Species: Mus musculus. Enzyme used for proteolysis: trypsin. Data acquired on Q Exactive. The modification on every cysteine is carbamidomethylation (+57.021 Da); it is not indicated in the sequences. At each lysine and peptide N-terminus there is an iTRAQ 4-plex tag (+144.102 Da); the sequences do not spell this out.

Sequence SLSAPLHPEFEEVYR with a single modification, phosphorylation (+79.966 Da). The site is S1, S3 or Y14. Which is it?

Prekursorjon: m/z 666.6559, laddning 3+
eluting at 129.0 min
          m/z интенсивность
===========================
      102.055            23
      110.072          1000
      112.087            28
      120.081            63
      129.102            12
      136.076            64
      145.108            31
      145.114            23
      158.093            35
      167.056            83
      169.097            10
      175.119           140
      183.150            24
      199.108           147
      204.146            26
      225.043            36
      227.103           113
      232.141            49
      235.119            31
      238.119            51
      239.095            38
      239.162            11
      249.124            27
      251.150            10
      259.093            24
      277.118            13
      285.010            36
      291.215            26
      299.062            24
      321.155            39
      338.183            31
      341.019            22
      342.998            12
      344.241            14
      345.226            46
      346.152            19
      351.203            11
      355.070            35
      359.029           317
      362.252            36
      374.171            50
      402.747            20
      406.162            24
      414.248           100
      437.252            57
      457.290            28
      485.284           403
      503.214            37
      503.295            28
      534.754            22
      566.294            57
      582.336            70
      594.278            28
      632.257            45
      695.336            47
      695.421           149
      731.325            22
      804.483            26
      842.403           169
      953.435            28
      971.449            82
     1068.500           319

Compatible with b1 at 232.141 and b2 at 345.226: S3. Not compatible: S1. Ion evidence (y6 at 842.403, y7 at 971.449 and y8 at 1068.500) fits S3, not Y14. So it is S3: SLS[Phospho]APLHPEFEEVYR.

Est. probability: 0.99
Fragment annotation: 102.055 is immonium E; 110.072 is immonium H; 112.087 is immonium R-NH3; 120.081 is immonium F; 136.076 is immonium Y; 145.108 is cleaved tag; 158.093 is y1-NH3; 169.097 is internal-AP; 175.119 is y1; 199.108 is internal-PE-CO; 204.146 is a1; 227.103 is internal-PE; 232.141 is b1; 235.119 is internal-HP; 249.124 is internal-EF-CO; 251.150 is internal-LH; 259.093 is internal-EE; 277.118 is internal-EF; 321.155 is y2-NH3; 338.183 is y2; 345.226 is b2; 374.171 is internal-PEF; 406.162 is internal-EFE; 414.248 is b3-H3PO4; 437.252 is y3; 485.284 is b4-H3PO4; 503.214 is internal-PEFE; 534.754 is y8^2; 566.294 is y4; 582.336 is b5-H3PO4; 594.278 is y9-H2O^2; 632.257 is internal-PEFEE; 695.336 is y5; 695.421 is b6-H3PO4; 731.325 is internal-PEFEEV; 842.403 is y6; 953.435 is y7-H2O; 971.449 is y7; 1068.500 is y8